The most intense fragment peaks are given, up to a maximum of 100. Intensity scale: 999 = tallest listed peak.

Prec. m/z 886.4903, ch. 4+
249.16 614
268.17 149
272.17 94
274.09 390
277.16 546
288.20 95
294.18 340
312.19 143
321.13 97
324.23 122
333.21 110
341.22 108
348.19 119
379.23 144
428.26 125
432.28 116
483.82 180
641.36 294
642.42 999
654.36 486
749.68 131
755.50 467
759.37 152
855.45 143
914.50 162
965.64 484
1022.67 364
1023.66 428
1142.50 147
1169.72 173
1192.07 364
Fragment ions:
333.21: y3+
432.28: y4+
642.42: y6+
755.50: y7+
965.64: y9+
1022.67: y10+
1169.72: y11+
277.16: b2+
348.19: b3+
641.36: b6-H2O+
249.16: a2+
268.17: int(GPI)
294.18: int(PTI-H2O)
312.19: int(PTI)
324.23: int(PIL)
1023.66: y10+ iso1
Top hit: YLAPTILTDVDPNSKVM(+15.99)QEEIFGPILPIVSVK - 90%
Mods: oxidation on M17 | Neutral mass: 3541.932 Da | Residues whose order the peaks leave open: Y1-L2, P4-I21, P24-I25, P27-I28, S30-K32

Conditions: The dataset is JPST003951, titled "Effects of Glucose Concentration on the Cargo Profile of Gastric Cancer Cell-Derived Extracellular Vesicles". The sample analysed here came from Mus musculus. EVs isolated from conditioned media of GAN-KP cells; proteins analysed by LC-MS/MS on a Q Exactive and searched against SwissProt Mus musculus. Conditions of this sample: strain: GAN-KP gastric cancer cells; material: extracellular vesicles from conditioned medium. Protease for the digest: trypsin. The data come from Q Exactive.